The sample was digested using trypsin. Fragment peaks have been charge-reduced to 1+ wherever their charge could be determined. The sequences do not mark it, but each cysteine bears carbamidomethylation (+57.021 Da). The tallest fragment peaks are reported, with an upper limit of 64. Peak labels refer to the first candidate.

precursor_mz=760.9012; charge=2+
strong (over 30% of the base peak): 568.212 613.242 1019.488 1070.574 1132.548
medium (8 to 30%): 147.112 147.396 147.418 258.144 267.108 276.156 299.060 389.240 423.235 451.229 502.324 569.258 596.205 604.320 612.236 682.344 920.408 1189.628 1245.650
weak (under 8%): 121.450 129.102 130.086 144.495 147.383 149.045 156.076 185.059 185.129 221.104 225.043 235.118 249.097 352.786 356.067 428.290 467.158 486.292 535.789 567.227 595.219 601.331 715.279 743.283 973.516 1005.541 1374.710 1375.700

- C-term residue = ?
  It is lysine (K).

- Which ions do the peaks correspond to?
  129.102: y_1-H2O; 130.086: y_1-NH3; 147.112: y_1; 185.129: b_2; 235.118: int HP; 249.097: int EH-H2O; 258.144: y_2-H2O; 267.108: int EH; 276.156: y_2; 389.240: y_3; 423.235: a_4; 451.229: b_4; 502.324: y_4; 535.789: y_10^2+; 569.258: int PGGEEV; 604.320: y_11^2+; 920.408: b_9; 973.516: y_9; 1019.488: b_10; 1070.574: y_10; 1132.548: b_11; 1189.628: y_11-H2O; 1245.650: b_12; 1374.710: b_13

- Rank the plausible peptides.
  1. LAEHPGGEEVLLEK, very strong